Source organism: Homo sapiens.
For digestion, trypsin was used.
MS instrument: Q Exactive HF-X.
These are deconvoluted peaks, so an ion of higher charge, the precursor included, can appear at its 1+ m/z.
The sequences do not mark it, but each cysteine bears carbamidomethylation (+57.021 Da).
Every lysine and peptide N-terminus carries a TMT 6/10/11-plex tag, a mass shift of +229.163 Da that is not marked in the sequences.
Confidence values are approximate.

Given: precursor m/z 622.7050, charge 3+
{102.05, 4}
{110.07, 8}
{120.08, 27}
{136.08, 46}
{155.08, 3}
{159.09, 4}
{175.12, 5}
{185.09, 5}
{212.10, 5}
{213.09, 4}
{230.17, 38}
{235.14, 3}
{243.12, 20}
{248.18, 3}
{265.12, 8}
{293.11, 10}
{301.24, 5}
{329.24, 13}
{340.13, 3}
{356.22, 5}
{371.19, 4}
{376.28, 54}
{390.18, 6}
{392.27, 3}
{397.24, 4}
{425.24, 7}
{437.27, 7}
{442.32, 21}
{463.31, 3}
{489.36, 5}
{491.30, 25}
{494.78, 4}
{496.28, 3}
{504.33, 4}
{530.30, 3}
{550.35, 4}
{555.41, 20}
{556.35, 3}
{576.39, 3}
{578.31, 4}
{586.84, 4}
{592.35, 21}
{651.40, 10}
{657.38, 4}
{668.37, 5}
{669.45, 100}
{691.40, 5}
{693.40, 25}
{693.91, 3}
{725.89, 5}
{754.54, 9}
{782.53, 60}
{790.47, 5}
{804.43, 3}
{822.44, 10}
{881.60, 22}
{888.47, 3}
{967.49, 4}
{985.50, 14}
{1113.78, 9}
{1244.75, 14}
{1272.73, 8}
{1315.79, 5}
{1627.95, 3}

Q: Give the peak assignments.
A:
  376.28 y1 +K
  491.30 y2 +D
  592.35 y3 +T
  693.40 y4 +T
  822.44 y5 +E
  985.50 y6 +Y
  329.24 b1 +V
  442.32 b2 +L
  555.41 b3 +L
  669.45 b4 +N
  782.53 b5 +L
  881.60 b6 +V
  804.43 y5-H2O
  967.49 y6-H2O
  301.24 a1
  754.54 a5
  265.12 internal YE-CO
  293.11 internal YE
  102.05 imm(E)
  136.08 imm(Y)
  230.17 tag ion

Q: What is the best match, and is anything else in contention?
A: VLLNLVYETTDK - confident, 99%